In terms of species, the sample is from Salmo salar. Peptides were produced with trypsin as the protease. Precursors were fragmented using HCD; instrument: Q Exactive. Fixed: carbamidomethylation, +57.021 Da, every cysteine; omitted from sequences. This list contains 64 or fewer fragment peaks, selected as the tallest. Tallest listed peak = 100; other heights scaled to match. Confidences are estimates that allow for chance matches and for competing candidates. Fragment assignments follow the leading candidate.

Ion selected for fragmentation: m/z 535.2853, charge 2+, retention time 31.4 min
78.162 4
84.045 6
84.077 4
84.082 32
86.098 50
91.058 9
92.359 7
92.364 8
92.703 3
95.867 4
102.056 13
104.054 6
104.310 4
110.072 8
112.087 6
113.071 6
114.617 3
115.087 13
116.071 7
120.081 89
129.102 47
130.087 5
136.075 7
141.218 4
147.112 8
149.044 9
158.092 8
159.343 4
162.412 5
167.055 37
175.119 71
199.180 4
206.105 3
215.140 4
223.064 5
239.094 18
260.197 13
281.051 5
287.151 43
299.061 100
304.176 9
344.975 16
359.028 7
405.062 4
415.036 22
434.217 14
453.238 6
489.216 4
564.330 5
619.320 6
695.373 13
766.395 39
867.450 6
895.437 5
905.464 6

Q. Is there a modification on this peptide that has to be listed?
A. Negative.

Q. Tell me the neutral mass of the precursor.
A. The neutral mass is 1068.556 Da, from (m/z − 1.00728) × 2.

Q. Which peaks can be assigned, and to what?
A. 120.081 immonium F | 175.119 y1 | 86.098 immonium L/I | 287.151 b2-NH3 | 766.395 b6 | 434.217 b3-NH3 | 102.056 immonium E | 695.373 b5 | 304.176 b2 | 158.092 y1-NH3 | 905.464 y7-NH3 | 867.450 a7 | 84.045 immonium E-H2O | 453.238 y7-NH3++ | 104.054 immonium M | 112.087 immonium R-NH3 | 619.320 y5 | 895.437 b7 | 564.330 b4 | 489.216 y4-NH3

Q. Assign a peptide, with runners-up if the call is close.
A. FRFLMAER
Conf.: near certain, 99%
Other possibilities: nothing close